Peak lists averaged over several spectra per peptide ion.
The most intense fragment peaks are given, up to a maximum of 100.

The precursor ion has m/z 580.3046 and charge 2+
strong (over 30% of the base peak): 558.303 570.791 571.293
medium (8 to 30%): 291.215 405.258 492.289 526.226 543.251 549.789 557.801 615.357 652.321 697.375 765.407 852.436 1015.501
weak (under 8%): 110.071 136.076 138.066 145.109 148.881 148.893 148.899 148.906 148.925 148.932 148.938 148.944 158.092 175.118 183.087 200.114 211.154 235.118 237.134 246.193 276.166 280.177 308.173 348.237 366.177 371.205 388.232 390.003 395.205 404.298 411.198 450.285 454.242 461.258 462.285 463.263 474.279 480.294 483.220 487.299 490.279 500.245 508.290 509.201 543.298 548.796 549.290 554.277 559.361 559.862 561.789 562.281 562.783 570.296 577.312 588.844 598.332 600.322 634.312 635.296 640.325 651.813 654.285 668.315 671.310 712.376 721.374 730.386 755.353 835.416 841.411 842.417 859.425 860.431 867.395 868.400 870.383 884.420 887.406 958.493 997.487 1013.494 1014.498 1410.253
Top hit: (itraq4)-YSLC(cam)SNK(itraq4)
Chance of being right: 0.99
Monoisotopic mass: 1158.5947 Da | Intensity explained: 25% | Backbone bonds with an ion: 6 of 6 | Order taken from the database: none
Peak identities:
- y4, 652.32
- y6, 852.44
- y3, 492.29
- y1, 291.22
- y5, 765.41
- y2, 405.26
- whole tag, 145.11
- y2-NH3, 388.23
- immonium Y, 136.08
- a3, 480.29
- b3, 508.29
- b3-H2O, 490.28
- y4-NH3, 635.30
- b1, 308.17
- a4, 640.33
- y3-H2O, 474.28
- b2, 395.21
- y4-H2O, 634.31
- b4, 668.32
- a1, 280.18
- b5, 755.35
- y6-NH3, 835.42

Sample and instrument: Material from Plasmodium falciparum was analysed. Fragmentation technique: HCD.